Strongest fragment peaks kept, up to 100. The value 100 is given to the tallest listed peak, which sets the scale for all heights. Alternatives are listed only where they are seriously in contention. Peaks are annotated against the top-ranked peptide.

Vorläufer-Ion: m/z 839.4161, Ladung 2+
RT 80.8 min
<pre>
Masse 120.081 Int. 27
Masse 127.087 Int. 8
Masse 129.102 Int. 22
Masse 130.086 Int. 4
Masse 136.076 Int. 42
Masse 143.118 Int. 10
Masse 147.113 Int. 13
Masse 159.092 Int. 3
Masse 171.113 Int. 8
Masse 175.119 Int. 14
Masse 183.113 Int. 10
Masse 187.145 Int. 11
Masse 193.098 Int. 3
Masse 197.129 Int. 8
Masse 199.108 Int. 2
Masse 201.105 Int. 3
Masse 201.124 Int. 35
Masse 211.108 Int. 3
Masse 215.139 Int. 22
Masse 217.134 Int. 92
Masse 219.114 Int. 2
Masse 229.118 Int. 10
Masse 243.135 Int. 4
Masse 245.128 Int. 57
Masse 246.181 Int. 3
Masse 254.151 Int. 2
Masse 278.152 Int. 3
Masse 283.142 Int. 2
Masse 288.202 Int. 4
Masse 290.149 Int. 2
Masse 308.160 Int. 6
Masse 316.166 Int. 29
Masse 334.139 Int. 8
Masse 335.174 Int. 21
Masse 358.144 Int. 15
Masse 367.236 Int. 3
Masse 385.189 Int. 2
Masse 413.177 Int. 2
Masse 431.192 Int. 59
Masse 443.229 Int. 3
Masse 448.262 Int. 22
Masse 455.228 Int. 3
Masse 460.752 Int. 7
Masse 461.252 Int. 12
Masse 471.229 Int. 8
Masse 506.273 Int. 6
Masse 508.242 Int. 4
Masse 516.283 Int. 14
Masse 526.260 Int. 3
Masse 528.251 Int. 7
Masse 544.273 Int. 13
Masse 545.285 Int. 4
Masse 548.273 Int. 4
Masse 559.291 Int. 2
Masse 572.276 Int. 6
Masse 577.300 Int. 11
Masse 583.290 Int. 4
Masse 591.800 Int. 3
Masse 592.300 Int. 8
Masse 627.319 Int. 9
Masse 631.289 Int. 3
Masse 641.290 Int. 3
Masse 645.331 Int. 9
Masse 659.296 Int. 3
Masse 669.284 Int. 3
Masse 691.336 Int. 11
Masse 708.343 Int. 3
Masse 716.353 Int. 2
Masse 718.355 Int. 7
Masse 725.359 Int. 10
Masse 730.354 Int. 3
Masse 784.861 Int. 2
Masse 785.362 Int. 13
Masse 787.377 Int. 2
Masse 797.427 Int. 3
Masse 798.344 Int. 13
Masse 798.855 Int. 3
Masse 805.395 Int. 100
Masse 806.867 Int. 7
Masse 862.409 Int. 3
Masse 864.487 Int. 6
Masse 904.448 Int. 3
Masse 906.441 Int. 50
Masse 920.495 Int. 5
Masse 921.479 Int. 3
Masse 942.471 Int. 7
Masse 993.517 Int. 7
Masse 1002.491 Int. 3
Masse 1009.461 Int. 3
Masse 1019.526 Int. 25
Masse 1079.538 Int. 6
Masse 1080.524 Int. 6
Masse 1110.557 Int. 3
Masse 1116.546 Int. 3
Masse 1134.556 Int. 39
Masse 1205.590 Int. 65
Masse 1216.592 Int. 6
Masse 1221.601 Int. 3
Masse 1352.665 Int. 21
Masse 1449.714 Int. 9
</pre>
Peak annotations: imm F at 120.081, y1-H2O at 129.102, y1-NH3 at 130.086, internal-IG-CO at 143.118, y1 at 147.113, internal-IG at 171.113, internal-LT-CO at 187.145, internal-VP at 197.129, internal-TP at 199.108, a2 at 201.124, b2-H2O at 211.108, internal-LT at 215.139, internal-PF-CO at 217.134, internal-FA at 219.114, b2 at 229.118, internal-EI at 243.135, internal-PF at 245.128, y2 at 278.152, b3-H2O at 308.160, internal-PFA at 316.166, internal-FAD at 334.139, y3 at 335.174, internal-PME at 358.144, internal-PFAD at 431.192, internal-LTPM at 443.229, y4 at 448.262, b4-H2O at 455.228, internal-PMEI at 471.229, a5 at 516.283, b5-H2O at 526.260, internal-PMEIG at 528.251, b5 at 544.273, y5-H2O at 559.291, y5 at 577.300, b6-H2O at 641.290, b6 at 659.296, y6 at 708.343, y13-H2O++ at 716.353, y13++ at 725.359, y7-H2O at 787.377, y7 at 805.395, y8 at 906.441, y9-NH3 at 1002.491, y9 at 1019.526, y10-H2O at 1116.546, y10 at 1134.556, y11 at 1205.590, y12 at 1352.665, y13 at 1449.714
Hits:
1. EVPFADLTPMEIGMK (0.99)
Formula: C75H120N16O23S2
Theoretical neutral mass: 1676.8154 Da
Error: +1.4 ppm
Intensity explained: 74%
Backbone bonds with an ion: 13 of 14
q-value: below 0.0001

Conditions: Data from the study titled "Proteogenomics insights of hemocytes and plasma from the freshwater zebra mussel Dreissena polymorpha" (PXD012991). Organism: Dreissena polymorpha. For digestion, trypsin was used. The data come from Q Exactive.